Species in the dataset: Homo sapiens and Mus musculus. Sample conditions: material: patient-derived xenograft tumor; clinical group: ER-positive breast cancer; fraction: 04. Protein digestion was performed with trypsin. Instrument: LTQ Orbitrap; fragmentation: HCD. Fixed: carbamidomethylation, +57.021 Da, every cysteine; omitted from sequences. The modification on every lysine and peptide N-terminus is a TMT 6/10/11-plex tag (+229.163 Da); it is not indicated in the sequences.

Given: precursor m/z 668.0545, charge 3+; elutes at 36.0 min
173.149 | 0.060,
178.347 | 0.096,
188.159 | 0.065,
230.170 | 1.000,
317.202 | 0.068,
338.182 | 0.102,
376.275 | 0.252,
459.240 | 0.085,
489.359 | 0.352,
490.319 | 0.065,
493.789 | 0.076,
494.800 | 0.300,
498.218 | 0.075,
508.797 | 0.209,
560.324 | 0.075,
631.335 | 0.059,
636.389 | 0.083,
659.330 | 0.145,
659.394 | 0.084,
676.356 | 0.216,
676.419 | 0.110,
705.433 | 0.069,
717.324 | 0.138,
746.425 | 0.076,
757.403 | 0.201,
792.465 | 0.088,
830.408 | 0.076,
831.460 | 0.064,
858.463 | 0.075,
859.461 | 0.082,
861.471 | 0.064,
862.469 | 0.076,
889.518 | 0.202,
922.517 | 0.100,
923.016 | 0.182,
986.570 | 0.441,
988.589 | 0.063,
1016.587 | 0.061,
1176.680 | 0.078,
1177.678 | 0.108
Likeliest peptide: SGNGNKPPSTDLK
Estimated confidence: very strong, 99%
Modifications: only the fixed ones
Molecular formula: C78[13C]12H151N20[15N]3O27
Calculated monoisotopic mass: 2001.1463 Da
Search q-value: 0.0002
Source protein: Ras-related protein Rab-13 (RAB13, P51153)
Residues: 178-190
Protein's organism: Homo sapiens
Measured neutral mass: 2001.142 Da
Order not fixed by the main ion series: G2-N5, T10-D11
Peaks accounted for: 230.17 = tag ion | 317.20 = b1 | 376.28 = y1 | 489.36 = y2 | 493.79 = y7²⁺ | 498.22 = internal-PPSTD | 508.80 = b6²⁺ | 631.34 = a5 | 659.33 = b5 | 705.43 = y4 | 757.40 = b11²⁺ | 792.47 = y5 | 889.52 = y6 | 986.57 = y7 | 988.59 = a6 | 1016.59 = b6